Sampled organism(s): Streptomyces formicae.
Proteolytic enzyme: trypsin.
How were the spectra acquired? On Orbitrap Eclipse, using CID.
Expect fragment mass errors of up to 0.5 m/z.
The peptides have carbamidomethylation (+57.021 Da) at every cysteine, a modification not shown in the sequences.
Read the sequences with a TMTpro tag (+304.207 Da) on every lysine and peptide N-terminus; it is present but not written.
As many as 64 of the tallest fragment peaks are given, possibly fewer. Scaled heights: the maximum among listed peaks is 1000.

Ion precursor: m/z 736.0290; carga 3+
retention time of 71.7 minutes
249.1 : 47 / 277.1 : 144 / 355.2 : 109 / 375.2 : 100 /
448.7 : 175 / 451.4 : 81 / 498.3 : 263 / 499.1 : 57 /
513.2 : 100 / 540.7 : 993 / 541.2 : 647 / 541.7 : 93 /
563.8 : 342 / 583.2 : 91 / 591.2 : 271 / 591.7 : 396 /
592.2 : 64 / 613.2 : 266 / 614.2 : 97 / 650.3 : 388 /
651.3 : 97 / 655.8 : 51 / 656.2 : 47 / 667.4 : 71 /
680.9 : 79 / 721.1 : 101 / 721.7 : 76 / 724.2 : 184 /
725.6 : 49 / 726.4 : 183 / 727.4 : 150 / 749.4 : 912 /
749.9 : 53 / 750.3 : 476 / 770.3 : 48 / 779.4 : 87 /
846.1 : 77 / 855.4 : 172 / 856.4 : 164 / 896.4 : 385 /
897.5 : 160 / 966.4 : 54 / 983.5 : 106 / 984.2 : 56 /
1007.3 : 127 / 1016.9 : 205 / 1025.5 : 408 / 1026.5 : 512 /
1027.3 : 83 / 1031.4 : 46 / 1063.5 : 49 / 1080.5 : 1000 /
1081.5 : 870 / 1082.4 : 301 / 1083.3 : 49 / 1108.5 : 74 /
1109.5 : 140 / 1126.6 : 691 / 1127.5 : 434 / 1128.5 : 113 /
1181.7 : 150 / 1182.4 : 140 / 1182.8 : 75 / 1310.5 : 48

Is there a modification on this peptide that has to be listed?
No, none.

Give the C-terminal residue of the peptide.
Arginine, R.

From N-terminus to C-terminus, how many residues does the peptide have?
The peptide is 15 residues long.

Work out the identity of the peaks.
498.3: y(3)+ +WHR | 613.2: y(4)+ +D | 726.4: y(5)+ +L | 855.4: y(6)+ +E | 983.5: y(7)+ +Q | 1080.5: y(8)+ +P | 540.7: y(8)++ | 1181.7: y(9)+ +T | 591.7: y(9)++ | 1310.5: y(10)+ +E | 655.8: y(10)++ | 779.4: y(12)++ +VF | 650.3: b(3)+ +DTE | 749.4: b(4)+ +V | 375.2: b(4)++ | 896.4: b(5)+ +F | 448.7: b(5)++ | 1025.5: b(6)+ +E | 1126.6: b(7)+ +T | 563.8: b(7)++ | 1016.9: b(14)++ | 966.4: y(7)-NH3+ | 1063.5: y(8)-NH3+ | 1108.5: b(7)-H2O+ | 667.4: b(9)-H2O++ | 846.1: b(12)-H2O++ | 499.1: y(3)+ 13C | 614.2: y(4)+ 13C | 651.3: b(3)+ 13C | 897.5: b(5)+ 13C | 1081.5: y(8)+ 13C | 1127.5: b(7)+ 13C

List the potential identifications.
  DTEVFETPQELDWHR (99%)

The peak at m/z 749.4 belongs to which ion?
The signal at m/z 749.4 corresponds to b(4)+, namely the first 4 residues (DTEV), charge 1+.